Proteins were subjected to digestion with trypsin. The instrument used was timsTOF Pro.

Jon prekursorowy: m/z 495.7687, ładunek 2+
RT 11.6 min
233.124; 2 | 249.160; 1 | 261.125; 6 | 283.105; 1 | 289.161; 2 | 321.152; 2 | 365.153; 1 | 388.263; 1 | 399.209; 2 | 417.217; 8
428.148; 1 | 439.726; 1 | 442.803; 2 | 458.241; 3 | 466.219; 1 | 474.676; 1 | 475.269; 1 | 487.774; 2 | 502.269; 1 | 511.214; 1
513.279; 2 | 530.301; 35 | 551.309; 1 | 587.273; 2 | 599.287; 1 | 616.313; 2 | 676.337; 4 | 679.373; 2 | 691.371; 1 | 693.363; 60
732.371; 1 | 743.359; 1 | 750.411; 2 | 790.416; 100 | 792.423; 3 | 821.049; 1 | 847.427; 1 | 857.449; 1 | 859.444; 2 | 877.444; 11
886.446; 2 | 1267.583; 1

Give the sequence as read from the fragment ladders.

Precursor (2+) at m/z 495.7687: neutral mass 989.523 Da.

With water plus a proton (19.018) as the starting point, the y ladder from the C-terminus reads:
y2 289.161: +270.143 = maybe N + R; order not shown
y3 417.217: +128.056 = Q
y4 530.301: +113.084 = L/I
y5 693.363: +163.062 = Y
y6 790.416: +97.053 = P
y7 877.444: +87.028 = S
Beyond the last y ion, up to the whole peptide (MH+): 113.09 = L/I

That gives LSPYLQ[gap 270.143]; these steps do not settle the rest. Each L may be isoleucine.

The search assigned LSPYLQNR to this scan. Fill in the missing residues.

270.143: NR, 270.144 by calculation
The peptide's calculated mass is 989.529 Da.

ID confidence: 99%
Peak identities: 289.161: y2, 399.209: y3-H2O, 417.217: y3, 513.279: y4-NH3, 530.301: y4, 676.337: y5-NH3, 693.363: y5, 790.416: y6, 859.444: y7-H2O, 877.444: y7